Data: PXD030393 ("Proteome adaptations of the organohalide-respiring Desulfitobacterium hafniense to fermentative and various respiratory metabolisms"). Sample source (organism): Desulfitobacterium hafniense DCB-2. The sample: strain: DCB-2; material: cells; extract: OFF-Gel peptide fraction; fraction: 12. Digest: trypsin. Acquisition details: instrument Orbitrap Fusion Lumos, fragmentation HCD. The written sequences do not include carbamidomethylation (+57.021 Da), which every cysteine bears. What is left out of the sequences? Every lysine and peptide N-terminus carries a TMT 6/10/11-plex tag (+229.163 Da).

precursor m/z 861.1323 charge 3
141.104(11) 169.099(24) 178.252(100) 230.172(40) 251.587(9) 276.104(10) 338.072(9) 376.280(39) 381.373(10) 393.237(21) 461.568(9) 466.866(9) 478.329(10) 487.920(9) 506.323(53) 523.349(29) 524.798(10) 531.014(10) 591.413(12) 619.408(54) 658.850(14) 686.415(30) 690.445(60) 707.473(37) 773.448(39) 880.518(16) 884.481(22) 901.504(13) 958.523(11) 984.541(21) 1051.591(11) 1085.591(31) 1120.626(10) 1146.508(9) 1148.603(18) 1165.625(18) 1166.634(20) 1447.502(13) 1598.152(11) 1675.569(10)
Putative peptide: YLLAW(+3.99)GNNPAVTM(+15.99)QSYFK
Reliability: 75%
Runners-up: YLLAW(+3.99)GNNP(+15.99)AVTMQSYFK (10%)
Protein match: Molybdopterin oxidoreductase (Dhaf_3471, B8FQ28)
Position in protein: 211-228
Precursor neutral mass: 2580.375 Da
Fragment assignments (top candidate): 141.104 -> PA-CO internal, 169.099 -> PA internal, 230.172 -> cleaved tag, 276.104 -> M(+15.99)Q internal, 376.280 -> y1, 393.237 -> b1, 478.329 -> a2, 506.323 -> b2, 523.349 -> y2, 591.413 -> a3, 619.408 -> b3, 686.415 -> y3, 690.445 -> b4, 773.448 -> y4, 880.518 -> b5, 884.481 -> y5-NH3, 901.504 -> y5, 984.541 -> y6-CH4SO, 1051.591 -> b7, 1085.591 -> y7-CH4SO, 1148.603 -> b8-NH3, 1165.625 -> b8, 1166.634 -> b8 iso1